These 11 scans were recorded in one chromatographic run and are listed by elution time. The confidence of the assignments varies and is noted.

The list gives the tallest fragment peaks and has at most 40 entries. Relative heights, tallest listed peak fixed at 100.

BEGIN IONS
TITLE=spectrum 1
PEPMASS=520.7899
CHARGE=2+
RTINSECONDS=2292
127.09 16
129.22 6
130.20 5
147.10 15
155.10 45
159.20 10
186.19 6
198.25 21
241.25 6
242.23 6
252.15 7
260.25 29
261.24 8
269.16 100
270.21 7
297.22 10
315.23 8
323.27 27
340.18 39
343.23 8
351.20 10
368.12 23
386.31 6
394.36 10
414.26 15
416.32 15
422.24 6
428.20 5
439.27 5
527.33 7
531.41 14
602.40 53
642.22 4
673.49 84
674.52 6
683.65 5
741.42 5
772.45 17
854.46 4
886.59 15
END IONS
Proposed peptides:
* [Delta:H(2)C(2)]-AGNVAADGVIK | 80%
* another sequence or form | 20%
Measured neutral mass: 1039.565 Da
Peak assignments: 127.09 a2, 129.22 y1-H2O, 147.10 y1, 155.10 b2, 241.25 a3, 252.15 b3-NH3, 260.25 y2, 269.16 b3, 340.18 a4, 351.20 b4-NH3, 368.12 b4, 416.32 y4, 422.24 b5-NH3, 439.27 b5, 531.41 y5, 602.40 y6, 673.49 y7, 674.52 y7 isotope, 772.45 y8, 886.59 y9

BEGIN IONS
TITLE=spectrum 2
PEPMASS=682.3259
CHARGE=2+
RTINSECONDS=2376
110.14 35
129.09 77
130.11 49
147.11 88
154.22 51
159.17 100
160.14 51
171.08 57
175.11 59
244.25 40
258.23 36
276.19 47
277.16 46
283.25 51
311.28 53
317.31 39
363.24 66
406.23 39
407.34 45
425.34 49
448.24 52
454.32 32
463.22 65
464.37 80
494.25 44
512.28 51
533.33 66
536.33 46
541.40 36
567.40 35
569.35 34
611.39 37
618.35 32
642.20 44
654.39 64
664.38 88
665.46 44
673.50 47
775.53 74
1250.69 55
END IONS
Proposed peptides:
* IGS[Dehydrated]DAYNQGLSEK | 80%
* IGSD[Dehydrated]AYNQGLSEK | 5%
Measured neutral mass: 1362.637 Da
Peak assignments (top candidate): 129.09 y1-H2O, 147.11 y1, 171.08 b2, 276.19 y2, 363.24 y3, 533.33 y5, 673.50 parent-H2O²⁺, 775.53 y7, 1250.69 y12

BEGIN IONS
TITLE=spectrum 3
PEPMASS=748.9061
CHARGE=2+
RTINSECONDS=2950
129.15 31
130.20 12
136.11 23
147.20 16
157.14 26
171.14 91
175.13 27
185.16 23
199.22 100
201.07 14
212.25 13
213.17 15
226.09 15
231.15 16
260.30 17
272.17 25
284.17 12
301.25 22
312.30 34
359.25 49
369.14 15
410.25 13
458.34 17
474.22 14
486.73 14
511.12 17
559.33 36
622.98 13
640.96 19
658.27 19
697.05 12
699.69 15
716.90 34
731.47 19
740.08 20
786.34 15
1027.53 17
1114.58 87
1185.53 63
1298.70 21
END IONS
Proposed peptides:
* VVLASN[Ammonia-loss]GSQVTVSPR | 70%
* VVLASNGSQ[Ammonia-loss]VTVSPR | 5%
* another sequence or form | 25%
Measured neutral mass: 1495.798 Da
Peak assignments (top candidate): 157.14 y1-H2O, 171.14 a2, 175.13 y1, 199.22 b2, 272.17 y2, 284.17 a3, 312.30 b3, 359.25 y3, 458.34 y4, 559.33 y5, 640.96 y13-H2O²⁺, 658.27 y6, 699.69 y14²⁺, 740.08 parent-H2O²⁺, 786.34 y7, 1027.53 y10, 1114.58 y11, 1185.53 y12, 1298.70 y13

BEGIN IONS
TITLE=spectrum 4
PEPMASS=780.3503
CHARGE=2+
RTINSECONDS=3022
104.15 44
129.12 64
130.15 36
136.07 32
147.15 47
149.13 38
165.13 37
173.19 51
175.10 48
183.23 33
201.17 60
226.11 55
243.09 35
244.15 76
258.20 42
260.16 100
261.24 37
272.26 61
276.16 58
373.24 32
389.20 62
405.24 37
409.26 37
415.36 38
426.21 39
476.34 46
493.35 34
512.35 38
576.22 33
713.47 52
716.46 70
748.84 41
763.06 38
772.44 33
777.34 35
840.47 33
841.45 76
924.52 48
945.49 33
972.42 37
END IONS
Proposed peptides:
* MQEALM[Oxidation]SLMQM[Dioxidation]AK | 30%
* M[Oxidation]QEALMSLM[Dioxidation]QMAK | 5%
* another sequence or form | 65%
Measured neutral mass: 1558.686 Da
Peak assignments (top candidate): 129.12 y1-H2O, 147.15 y1, 243.09 b2-NH3, 260.16 b2, 389.20 b3, 840.47 y7

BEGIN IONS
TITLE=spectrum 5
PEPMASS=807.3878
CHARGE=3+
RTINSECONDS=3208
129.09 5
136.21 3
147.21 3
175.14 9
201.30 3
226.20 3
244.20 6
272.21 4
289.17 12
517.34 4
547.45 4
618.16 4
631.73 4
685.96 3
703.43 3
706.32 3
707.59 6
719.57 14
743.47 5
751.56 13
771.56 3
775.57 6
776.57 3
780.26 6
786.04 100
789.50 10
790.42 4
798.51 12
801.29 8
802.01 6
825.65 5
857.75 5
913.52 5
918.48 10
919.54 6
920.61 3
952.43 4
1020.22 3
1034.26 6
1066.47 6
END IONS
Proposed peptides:
* LGESYRPDGMRPM[Oxidation]PIGEVENR via the M+1 peak | 75%
* LGESYRPDGM[Oxidation]RPMPIGEVENR via the M+1 peak | 15%
Measured neutral mass: 2419.142 Da (M+1 peak)
Peak assignments (top candidate): 136.21 immonium Y, 175.14 y1, 289.17 y2, 517.34 y4, 703.43 y6, 706.32 b6, 751.56 y13²⁺, 798.51 y7-H2O, 801.29 parent-H2O³⁺, 857.75 y15²⁺, 913.52 y8, 918.48 b8, 919.54 b8 isotope

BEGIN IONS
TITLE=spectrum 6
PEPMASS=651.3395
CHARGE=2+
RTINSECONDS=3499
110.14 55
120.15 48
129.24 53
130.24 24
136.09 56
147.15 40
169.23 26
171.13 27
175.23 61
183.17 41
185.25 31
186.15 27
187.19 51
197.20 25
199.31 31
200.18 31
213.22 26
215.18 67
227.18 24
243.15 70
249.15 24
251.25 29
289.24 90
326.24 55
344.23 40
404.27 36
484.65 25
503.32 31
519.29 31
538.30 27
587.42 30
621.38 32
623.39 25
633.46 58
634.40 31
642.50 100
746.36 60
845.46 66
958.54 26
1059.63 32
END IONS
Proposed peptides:
* LETIVNLDN[Deamidated]NR | 80%
* LETIVNLDNN[Deamidated]R | 15%
Measured neutral mass: 1300.664 Da
Peak assignments (top candidate): 175.23 y1, 215.18 a2, 243.15 b2, 289.24 y2, 326.24 b3-H2O, 344.23 b3, 404.27 y3, 519.29 y4, 538.30 b5-H2O, 642.50 parent-H2O²⁺, 746.36 y6, 845.46 y7, 958.54 y8, 1059.63 y9

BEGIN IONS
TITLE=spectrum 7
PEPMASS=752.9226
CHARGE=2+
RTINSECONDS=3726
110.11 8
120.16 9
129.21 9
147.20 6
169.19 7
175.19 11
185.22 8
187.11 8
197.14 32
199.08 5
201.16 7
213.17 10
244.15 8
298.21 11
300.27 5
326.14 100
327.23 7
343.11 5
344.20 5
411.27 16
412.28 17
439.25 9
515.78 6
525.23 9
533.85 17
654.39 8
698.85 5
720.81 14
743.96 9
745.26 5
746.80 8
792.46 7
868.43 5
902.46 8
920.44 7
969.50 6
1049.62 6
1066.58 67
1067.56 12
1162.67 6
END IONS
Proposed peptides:
* [Delta:H(2)C(2)]-LGEIPTTIELHQK | 85%
* another sequence or form | 15%
Calculated monoisotopic mass: 1503.8297 Da
Measured neutral mass: 1503.831 Da
Peak assignments: 110.11 immonium H, 129.21 y1-H2O or y2-H2O²⁺, 147.20 y1, 169.19 a2, 197.14 b2, 298.21 a3, 326.14 b3, 411.27 a4, 412.28 y3, 439.25 b4, 525.23 y4, 533.85 y9²⁺, 654.39 y5, 743.96 parent-H2O²⁺, 868.43 y7, 969.50 y8, 1049.62 y9-NH3, 1066.58 y9, 1067.56 y9 isotope, 1162.67 y10-NH3

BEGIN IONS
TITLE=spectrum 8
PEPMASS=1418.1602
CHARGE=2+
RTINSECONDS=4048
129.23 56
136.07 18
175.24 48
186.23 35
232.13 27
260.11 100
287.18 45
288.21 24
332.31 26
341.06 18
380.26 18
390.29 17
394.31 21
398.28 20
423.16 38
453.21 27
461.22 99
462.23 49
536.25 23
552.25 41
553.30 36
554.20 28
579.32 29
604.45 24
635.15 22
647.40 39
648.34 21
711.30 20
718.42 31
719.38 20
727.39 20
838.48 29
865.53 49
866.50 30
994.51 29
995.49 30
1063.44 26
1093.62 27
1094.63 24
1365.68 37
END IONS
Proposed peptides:
* VC[Carbamidomethyl]YETGKPAQTEYNVVEFAADNTAR via the M+2 peak | 85%
* another sequence or form | 15%
Elemental formula: C122H185N33O43S
Calculated monoisotopic mass: 2832.3025 Da
Measured neutral mass: 2834.306 Da (M+2 peak)
Peak assignments: 136.07 immonium Y, 175.24 y1, 232.13 a2, 260.11 b2, 423.16 b3, 461.22 y4, 552.25 b4, 647.40 y6, 648.34 y6 isotope, 718.42 y7, 838.48 b7, 865.53 y8, 866.50 y8 isotope, 994.51 y9, 1093.62 y10

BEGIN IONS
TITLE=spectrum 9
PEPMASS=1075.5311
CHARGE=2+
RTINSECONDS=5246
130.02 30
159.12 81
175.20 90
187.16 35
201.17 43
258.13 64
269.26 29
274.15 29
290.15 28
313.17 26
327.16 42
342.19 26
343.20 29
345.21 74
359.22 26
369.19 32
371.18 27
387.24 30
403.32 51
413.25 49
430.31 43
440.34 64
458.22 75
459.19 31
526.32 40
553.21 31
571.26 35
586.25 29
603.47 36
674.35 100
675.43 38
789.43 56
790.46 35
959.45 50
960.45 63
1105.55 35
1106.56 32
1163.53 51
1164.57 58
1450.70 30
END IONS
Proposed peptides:
* LSGEALQ[Deamidated]GTEGFGIDASILDR | 40%
* another sequence or form | 60%
Measured neutral mass: 2149.048 Da
Peak assignments: 175.20 y1, 201.17 b2, 258.13 b3, 290.15 y2, 359.22 a4, 369.19 b4-H2O, 387.24 b4, 403.32 y3, 458.22 b5, 459.19 b5 isotope, 553.21 b6-H2O, 571.26 b6, 586.25 y5-NH3, 603.47 y5, 674.35 y6, 675.43 y6 isotope, 789.43 y7, 790.46 y7 isotope, 959.45 y9, 1106.56 y10, 1163.53 y11, 1450.70 y14

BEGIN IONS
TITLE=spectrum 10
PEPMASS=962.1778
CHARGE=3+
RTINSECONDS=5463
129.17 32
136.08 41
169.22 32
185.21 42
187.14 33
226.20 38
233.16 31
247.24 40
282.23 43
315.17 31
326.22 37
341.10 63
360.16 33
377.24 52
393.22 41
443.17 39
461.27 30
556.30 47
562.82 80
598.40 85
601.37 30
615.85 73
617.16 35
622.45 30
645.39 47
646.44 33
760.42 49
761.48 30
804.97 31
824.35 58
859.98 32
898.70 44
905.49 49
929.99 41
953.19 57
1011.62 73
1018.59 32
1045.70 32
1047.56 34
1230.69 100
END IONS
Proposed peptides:
* [Delta:H(2)C(2)]-YGLTIKPVILAADGSEPDLSEQALTEK | 40%
* another sequence or form | 60%
Measured neutral mass: 2883.512 Da
Peak assignments: 129.17 y1-H2O, 136.08 immonium Y, 247.24 b2, 360.16 b3, 377.24 y3, 461.27 b4, 562.82 b10²⁺, 598.40 b11²⁺, 615.85 y11²⁺, 898.70 b8, 905.49 y8, 1011.62 b9, 1018.59 y9, 1230.69 y11

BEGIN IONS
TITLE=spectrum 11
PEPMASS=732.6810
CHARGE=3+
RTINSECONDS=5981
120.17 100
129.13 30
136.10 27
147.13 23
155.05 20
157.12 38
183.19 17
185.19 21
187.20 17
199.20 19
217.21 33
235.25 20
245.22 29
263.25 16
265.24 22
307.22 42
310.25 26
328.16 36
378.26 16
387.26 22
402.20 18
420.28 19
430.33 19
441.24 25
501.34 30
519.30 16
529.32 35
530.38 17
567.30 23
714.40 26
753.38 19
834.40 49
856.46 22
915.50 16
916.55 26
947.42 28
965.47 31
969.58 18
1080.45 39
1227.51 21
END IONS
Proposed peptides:
* VGAGPFPTELFDET[Dehydrated]GEFLC[Carbamidomethyl]K | 50%
* VGAGPFPTELFDE[Dehydrated]TGEFLC[Carbamidomethyl]K | 30%
* VGAGPFPTELFD[Dehydrated]ETGEFLC[Carbamidomethyl]K | 10%
Measured neutral mass: 2195.021 Da
Peak assignments (top candidate): 120.17 immonium F, 129.13 a2 or y1-H2O, 147.13 y1, 157.12 b2, 265.24 b6²⁺, 307.22 y2, 402.20 y3-H2O, 420.28 y3, 501.34 a6, 529.32 b6, 530.38 b6 isotope, 567.30 y4, 753.38 y6, 834.40 y14²⁺, 856.46 b9, 947.42 y8-H2O or y16-H2O²⁺, 965.47 y8, 969.58 b10, 1080.45 y9, 1227.51 y10

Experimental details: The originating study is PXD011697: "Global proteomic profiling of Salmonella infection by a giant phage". The origin of the sample is Salmonella phage SPN3US. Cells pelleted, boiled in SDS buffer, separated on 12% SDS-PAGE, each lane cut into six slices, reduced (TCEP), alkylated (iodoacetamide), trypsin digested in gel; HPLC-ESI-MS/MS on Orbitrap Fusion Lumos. Sample details: material: cells; medium: M9CA medium with glucose. The digestion used trypsin. The instrument was Orbitrap Fusion Lumos. Fragment masses are of low resolution, good to about 0.5 m/z.